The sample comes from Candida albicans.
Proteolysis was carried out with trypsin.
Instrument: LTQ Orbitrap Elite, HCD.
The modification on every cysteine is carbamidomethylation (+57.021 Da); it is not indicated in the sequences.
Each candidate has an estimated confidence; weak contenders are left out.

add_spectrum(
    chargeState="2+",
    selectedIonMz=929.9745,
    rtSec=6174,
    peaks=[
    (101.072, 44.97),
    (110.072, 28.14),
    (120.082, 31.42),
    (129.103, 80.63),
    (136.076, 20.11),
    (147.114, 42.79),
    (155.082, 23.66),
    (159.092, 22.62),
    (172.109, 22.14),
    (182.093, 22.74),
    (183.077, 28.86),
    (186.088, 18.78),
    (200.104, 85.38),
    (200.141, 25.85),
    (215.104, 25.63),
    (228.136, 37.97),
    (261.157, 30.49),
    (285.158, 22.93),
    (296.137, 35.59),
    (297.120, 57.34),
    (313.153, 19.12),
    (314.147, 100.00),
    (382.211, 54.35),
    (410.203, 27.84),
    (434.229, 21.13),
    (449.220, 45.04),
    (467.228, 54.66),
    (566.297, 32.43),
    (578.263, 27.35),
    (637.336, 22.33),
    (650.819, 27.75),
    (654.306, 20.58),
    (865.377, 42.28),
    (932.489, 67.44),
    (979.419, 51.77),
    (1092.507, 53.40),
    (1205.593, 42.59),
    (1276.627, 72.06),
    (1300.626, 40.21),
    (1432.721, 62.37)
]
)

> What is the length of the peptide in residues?
Length: 18 residues.

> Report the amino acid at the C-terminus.
Lysine [K].

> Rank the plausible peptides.
QANIGVALLNGTEEGMNK (confidence 99%)

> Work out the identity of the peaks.
- 101.072: a(1)
- 129.103: y(1)-H2O
- 147.114: y(1)
- 172.109: a(2)
- 182.093: b(2)-H2O
- 183.077: b(2)-NH3
- 186.088: internal AN
- 200.104: b(2)
- 200.141: internal NI-CO
- 228.136: internal NI
- 261.157: y(2)
- 285.158: internal NIG
- 296.137: b(3)-H2O
- 297.120: b(3)-NH3
- 314.147: b(3)
- 410.203: b(4)-NH3
- 449.220: y(4)
- 467.228: b(5)-NH3
- 566.297: b(6)-NH3
- 578.263: y(5)
- 637.336: b(7)-NH3
- 865.377: y(8)
- 979.419: y(9)
- 1092.507: y(10)
- 1205.593: y(11)
- 1276.627: y(12)
- 1432.721: y(14)

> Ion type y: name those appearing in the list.
y1, y2, y4, y5, y8, y9, y10, y11, y12 and y14.

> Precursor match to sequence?
Computed m/z 929.9700, giving +4.8 ppm error.

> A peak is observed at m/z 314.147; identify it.
m/z 314.147 is assigned as b(3), that is, the first 3 residues (QAN), charge 1+.

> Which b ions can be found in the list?
b2 and b3.